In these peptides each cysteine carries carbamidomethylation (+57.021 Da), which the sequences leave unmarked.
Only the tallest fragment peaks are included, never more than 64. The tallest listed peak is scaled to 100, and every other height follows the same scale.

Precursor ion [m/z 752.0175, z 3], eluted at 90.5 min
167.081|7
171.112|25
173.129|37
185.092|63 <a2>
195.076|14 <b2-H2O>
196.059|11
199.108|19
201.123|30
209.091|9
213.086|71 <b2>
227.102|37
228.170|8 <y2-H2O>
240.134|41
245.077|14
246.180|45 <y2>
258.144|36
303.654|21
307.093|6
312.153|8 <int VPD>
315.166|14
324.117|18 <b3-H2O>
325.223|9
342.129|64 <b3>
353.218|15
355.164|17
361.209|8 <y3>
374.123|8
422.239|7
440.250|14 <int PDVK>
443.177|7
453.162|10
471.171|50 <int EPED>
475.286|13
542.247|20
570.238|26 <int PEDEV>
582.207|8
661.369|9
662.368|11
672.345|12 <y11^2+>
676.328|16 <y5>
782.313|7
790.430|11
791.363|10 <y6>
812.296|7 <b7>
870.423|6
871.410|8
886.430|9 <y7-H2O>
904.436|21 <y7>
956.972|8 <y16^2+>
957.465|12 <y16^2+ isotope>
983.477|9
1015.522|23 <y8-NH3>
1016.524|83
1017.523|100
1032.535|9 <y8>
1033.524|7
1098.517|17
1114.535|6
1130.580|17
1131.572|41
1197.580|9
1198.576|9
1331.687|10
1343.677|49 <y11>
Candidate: DPEPEDEVPDVKLDWEDVK
Est. probability: 99%
Also possible: none
PTMs: none
Molecular formula: C99H148N22O38
Explained intensity: 42%
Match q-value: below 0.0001
Protein: Small ribosomal subunit protein uS5m (MRPS5, P82675)
Neutral mass: 2253.031 Da
Residues whose order the peaks leave open: D1-P2, P4-E7, P9-V11, W15-E16, V18-K19

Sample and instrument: Species listed for the study: Caenorhabditis elegans and Homo sapiens. The digesting enzyme was trypsin. Spectra from Q Exactive HF, fragmentation method HCD.